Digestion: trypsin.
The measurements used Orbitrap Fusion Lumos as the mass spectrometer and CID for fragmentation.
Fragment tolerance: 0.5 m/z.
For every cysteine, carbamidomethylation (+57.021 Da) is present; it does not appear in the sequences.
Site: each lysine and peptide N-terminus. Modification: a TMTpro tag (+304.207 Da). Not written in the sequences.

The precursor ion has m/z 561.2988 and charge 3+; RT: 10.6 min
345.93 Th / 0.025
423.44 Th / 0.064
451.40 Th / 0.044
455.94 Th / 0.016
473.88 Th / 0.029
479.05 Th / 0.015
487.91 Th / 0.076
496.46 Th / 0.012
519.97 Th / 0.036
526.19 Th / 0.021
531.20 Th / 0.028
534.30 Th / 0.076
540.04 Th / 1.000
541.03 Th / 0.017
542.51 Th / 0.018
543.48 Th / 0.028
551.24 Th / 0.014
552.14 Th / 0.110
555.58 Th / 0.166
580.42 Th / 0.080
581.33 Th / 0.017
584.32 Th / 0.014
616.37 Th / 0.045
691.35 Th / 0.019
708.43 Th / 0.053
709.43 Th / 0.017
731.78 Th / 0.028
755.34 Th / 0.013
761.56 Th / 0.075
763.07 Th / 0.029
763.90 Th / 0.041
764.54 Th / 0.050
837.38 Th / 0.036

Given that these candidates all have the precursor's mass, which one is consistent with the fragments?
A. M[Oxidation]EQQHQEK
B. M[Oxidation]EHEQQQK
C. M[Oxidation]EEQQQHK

A, M[Oxidation]EQQHQEK.

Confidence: secure, 99%
Assigned peaks: 555.58 [prec-H2O 3+]; 552.14 [b6 2+]; 580.42 [y2]; 423.44 [y4 2+]; 708.43 [y3]; 451.40 [y1]; 837.38 [b4]